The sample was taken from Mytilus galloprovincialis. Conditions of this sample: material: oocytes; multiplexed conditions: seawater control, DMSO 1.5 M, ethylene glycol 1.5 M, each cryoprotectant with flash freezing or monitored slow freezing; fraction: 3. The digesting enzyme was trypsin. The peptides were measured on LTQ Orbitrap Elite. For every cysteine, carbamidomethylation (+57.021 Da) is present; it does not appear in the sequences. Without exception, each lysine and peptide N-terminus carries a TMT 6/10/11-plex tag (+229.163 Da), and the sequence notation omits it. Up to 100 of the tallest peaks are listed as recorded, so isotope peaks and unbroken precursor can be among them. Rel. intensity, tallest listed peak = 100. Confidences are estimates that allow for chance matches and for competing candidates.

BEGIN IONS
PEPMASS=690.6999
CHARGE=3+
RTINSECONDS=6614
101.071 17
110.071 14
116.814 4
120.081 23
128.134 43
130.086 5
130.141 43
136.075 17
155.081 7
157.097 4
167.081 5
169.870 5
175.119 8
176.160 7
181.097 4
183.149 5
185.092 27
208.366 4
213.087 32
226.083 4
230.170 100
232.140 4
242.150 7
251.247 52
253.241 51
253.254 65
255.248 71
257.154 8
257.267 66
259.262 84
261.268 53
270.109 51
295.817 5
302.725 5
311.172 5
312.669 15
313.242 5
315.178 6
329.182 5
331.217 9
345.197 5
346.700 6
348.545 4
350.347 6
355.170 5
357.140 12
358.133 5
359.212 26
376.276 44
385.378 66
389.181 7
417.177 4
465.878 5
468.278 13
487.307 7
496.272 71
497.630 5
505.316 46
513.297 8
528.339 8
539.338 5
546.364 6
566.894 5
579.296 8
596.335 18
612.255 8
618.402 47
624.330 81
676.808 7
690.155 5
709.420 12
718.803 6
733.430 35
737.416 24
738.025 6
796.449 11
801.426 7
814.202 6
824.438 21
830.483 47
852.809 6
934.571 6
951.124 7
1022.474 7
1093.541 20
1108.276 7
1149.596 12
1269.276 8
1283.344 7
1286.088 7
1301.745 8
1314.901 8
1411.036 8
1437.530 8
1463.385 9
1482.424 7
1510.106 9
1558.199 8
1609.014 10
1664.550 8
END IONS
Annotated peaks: 376.28 y1 +K, 505.32 y2 +E, 618.40 y3 +I, 733.43 y4 +D, 830.48 y5 +P, 1149.60 y8 +GDF, 359.21 b1 +E, 496.27 b2 +H, 624.33 b3 +Q, 312.67 b3 2+, 737.42 b4 +I, 824.44 b5 +S, 1093.54 b8 +PGD, 487.31 y2-H2O, 331.22 a1, 468.28 a2, 596.34 a3, 709.42 a4, 796.45 a5, 270.11 internal PGD, 311.17 internal QIS-H2O, 329.18 internal QIS, 357.14 internal SPGD, 417.18 internal PGDF, 101.07 imm. Q, 110.07 imm. H, 120.08 imm. F, 230.17 cleaved tag, 128.13 tag reporter, 130.14 tag reporter
Candidates: {"EHQISPGDFPDIEK": "99%"}
Modified residues: only the fixed ones | Formula: C87[13C]8H146N20[15N]2O29 | Theoretical neutral mass: 2069.0835 Da | Intensity explained: 48% | Cleavages seen: 12 of 13 | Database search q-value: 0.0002 | Taxon: Mytilus galloprovincialis | Residues the ladder does not order: G7-D8